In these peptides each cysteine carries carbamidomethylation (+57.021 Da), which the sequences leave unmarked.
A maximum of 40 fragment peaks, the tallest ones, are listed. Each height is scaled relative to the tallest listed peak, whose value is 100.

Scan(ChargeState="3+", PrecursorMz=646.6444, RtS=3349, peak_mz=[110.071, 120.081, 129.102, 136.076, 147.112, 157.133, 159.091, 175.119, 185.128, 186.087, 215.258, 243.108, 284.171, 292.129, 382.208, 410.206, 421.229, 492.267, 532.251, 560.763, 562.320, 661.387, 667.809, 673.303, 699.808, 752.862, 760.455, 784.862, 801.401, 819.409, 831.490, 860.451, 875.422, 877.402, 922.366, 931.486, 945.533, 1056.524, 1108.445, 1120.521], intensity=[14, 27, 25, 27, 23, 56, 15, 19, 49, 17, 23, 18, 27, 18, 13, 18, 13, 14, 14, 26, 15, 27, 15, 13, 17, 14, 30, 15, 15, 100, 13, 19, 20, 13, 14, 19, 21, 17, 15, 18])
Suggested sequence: LAGQGLYDGPM(ox)PTEAHHK
Conf.: 0.99
Other contenders: none in contention
PTMs: oxidation on M11
Elemental formula: C84H128N24O27S
Error: +0.6 ppm
Share of listed intensity explained: 68%
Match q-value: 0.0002
Labelled peaks: y7 = 819.409, a2 = 157.133, b2 = 185.128, y2 = 284.171, Y immonium = 136.076, y10^2+ = 560.763, y1-H2O = 129.102, y1 = 147.112, b9 = 875.422, y7^2+ = 410.206, y10 = 1120.521, int GQG = 243.108, int GQ = 186.087, y12^2+ = 699.808, y10-CH4SO = 1056.524, y14^2+ = 784.862, y7-H2O = 801.401, y12-CH4SO^2+ = 667.809, H immonium = 110.071, y4 = 492.267, y9^2+ = 532.251, y14-CH4SO^2+ = 752.862, y3 = 421.229, int PTEAHH = 673.303, y16^2+ = 877.402

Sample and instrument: Proteolysis was carried out with trypsin.